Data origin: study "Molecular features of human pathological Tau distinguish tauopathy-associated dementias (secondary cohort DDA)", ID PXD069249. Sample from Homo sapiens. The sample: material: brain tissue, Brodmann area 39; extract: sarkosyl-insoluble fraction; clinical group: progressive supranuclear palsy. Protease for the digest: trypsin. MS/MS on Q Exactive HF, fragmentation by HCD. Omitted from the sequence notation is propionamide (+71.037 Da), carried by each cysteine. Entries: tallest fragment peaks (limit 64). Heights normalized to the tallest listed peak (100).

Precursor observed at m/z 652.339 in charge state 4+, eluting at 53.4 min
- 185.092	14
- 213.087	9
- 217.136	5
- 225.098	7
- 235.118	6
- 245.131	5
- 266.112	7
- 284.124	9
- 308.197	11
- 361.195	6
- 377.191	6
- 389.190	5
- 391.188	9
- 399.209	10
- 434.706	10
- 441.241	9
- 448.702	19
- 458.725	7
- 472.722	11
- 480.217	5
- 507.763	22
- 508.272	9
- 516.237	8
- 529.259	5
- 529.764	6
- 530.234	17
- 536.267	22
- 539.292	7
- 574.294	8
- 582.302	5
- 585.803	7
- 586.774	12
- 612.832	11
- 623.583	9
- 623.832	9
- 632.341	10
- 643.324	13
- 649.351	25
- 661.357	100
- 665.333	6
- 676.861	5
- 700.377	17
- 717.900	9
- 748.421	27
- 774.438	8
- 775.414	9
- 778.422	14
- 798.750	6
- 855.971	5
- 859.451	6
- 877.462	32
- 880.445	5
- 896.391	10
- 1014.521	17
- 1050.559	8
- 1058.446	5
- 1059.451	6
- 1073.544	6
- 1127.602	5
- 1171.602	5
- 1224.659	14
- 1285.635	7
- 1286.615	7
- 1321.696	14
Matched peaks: [(399.209, "y3"), (536.267, "y4"), (649.351, "y5"), (748.421, "y6"), (877.462, "y7"), (1014.521, "y8"), (507.763, "y8(2+)"), (1127.602, "y9"), (1224.659, "y10"), (612.832, "y10(2+)"), (1321.696, "y11"), (661.357, "y11(2+)"), (441.241, "y11(3+)"), (717.900, "y12(2+)"), (774.438, "y13(2+)"), (855.971, "y14(2+)"), (700.377, "y18(3+)"), (798.750, "y21(3+)"), (623.583, "y22(4+)"), (213.087, "b2"), (284.124, "b3"), (896.391, "b9"), (448.702, "b9(2+)"), (1059.451, "b10"), (530.234, "b10(2+)"), (586.774, "b11(2+)"), (1285.635, "b12"), (643.324, "b12(2+)"), (859.451, "y7-H2O"), (266.112, "b3-H2O"), (185.092, "a2"), (225.098, "internal-SH"), (235.118, "internal-HP"), (308.197, "internal-LPP"), (389.190, "internal-HPGP"), (574.294, "internal-PPIHE"), (665.333, "internal-PGPHYL"), (623.832, "y22(4+) 13C")]
Peptide call: DPASHPGPHYLLPPIHEVIHSHR - 99%
PTMs: none
Calculated monoisotopic mass: 2605.3302 Da
Share of listed intensity explained: 75%
Backbone bonds with an ion: 16 of 22
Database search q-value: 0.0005
Organism: Homo sapiens